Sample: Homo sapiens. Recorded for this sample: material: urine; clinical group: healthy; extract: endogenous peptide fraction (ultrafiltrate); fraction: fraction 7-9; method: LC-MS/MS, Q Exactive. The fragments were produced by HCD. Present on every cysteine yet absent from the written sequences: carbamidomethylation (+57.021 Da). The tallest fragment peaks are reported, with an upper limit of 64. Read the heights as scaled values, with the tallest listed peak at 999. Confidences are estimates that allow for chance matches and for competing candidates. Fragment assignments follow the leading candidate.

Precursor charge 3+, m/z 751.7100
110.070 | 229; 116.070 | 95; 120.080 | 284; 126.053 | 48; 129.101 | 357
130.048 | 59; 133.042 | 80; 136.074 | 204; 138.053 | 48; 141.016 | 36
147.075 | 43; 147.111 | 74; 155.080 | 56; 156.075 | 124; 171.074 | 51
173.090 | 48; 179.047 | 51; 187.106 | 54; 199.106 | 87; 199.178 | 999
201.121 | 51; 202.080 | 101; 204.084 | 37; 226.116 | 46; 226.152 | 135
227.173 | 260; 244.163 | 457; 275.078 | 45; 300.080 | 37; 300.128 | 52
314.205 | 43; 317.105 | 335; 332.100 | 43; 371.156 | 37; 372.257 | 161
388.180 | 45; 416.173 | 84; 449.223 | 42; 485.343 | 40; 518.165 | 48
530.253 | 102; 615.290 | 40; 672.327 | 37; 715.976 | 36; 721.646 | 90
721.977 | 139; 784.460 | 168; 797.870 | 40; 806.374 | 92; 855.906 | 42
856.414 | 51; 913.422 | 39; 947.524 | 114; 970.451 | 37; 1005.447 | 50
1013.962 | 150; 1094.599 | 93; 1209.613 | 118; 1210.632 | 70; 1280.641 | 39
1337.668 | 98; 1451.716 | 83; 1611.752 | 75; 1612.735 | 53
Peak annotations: y1+ +K (147.111), y2+ +P (244.163), y3+ +K (372.257), y4+ +I (485.343), y7+ +GNQ (784.460), y8+ +Y (947.524), y9+ +F (1094.599), y10+ +D (1209.613), y11+ +A (1280.641), y12+ +G (1337.668), y13+ +N (1451.716), y14+ +C (1611.752), y14++ (806.374), y15++ +V (855.906), y16++ +D (913.422), y17++ +N (970.451), y18++ +S (1013.962), b2+ +II (227.173), b3+ +S (314.205), y1-H2O+ (129.101), y2-H2O+ (226.152), y14-NH3++ (797.870), y18-NH3++ (1005.447), a2+ (199.178), IS internal (201.121), SN internal (202.080), CN internal (275.078), GNQ internal (300.128), SND internal (317.105), CNG internal (332.100), SNDV internal (416.173), imm(F) (120.080), imm(C(cam)) (133.042), imm(Y) (136.074), y15++ isotope (856.414)
Interpretation: IISNDVCNGADFYGNQIKPK, high
PTMs: only the fixed ones
Molecular formula: C98H153N27O32S
Monoisotopic mass: 2252.0896 Da
Error: +8.2 ppm
Protein match: Serine protease hepsin (HPN, P05981)
Position in protein: 316-335
Observed mass: 2252.108 Da
Order taken from the database: G14-Q16